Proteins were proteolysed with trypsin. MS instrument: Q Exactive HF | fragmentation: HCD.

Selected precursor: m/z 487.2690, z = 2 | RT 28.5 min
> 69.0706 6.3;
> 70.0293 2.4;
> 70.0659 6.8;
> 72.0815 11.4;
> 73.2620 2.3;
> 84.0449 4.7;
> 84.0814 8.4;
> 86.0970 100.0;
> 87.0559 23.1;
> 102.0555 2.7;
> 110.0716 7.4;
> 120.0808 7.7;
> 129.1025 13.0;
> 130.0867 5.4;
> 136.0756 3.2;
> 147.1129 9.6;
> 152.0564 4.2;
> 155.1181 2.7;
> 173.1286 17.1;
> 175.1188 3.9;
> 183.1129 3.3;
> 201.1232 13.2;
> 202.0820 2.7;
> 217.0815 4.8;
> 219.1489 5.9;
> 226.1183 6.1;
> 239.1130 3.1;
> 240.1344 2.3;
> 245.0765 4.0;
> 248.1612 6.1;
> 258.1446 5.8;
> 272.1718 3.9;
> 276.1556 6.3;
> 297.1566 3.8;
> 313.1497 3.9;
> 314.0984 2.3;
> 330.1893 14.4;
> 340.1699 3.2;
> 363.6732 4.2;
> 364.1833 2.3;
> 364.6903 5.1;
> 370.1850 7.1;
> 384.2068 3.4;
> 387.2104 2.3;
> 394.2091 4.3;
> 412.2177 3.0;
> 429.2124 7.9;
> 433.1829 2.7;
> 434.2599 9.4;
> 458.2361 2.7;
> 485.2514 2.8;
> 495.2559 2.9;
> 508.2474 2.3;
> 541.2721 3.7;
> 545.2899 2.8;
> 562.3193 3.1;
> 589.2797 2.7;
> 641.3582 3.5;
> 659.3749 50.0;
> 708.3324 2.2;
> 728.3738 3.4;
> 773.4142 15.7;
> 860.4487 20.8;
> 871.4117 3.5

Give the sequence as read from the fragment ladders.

From precursor m/z 487.2690 and charge 2+, the neutral mass comes to 972.523 Da.

y-ion ladder, read starting at the C-terminus, from H2O plus a proton (19.018):
y1 147.1129: +128.0951 = K
y2 248.1612: +101.0483 = T
y? 434.2599: +186.0987 = a gap consistent with W, or S + V
y? 562.3193: +128.0594 = Q
y? 659.3749: +97.0556 = P
y? 773.4142: +114.0393 = N
y? 860.4487: +87.0345 = S
Gap between the last y ion and the whole peptide (MH+): 113.08 = L/I

In the b series, reading runs from the N-terminus and begins at a proton (1.007):
b2 201.1232: +200.1159 = a gap consistent with L/I + S, or T + V
b4 412.2177: +211.0945 = a gap consistent with N + P

Reading, N- to C-terminus: LSNPQ[186.0987 Da]TK (unresolved stretches are given as masses). Any L could be I.

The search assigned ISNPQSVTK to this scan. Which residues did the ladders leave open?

186.0987 = SV (calculated 186.100)
The whole peptide comes to 972.524 Da, against 972.523 measured.

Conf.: 0.99
Fragment annotation: 86.10: L/I immonium | 659.37: y6 | 87.06: N immonium | 860.45: y8 | 173.13: a2 | 773.41: y7 | 330.19: y6 2+ | 201.12: b2 | 129.10: y1-H2O | 72.08: V immonium | 147.11: y1 | 434.26: y4 | 84.08: K-NH3 immonium | 70.07: P immonium | 226.12: internal-PQ | 248.16: y2 | 130.09: y1-NH3 | 84.04: Q-NH3 immonium | 394.21: b4-H2O | 313.15: internal-PQS | 297.16: b3-H2O | 641.36: y6-H2O | 183.11: b2-H2O | 562.32: y5 | 412.22: b4 | 545.29: y5-NH3 | 202.08: internal-SN | 387.21: y7 2+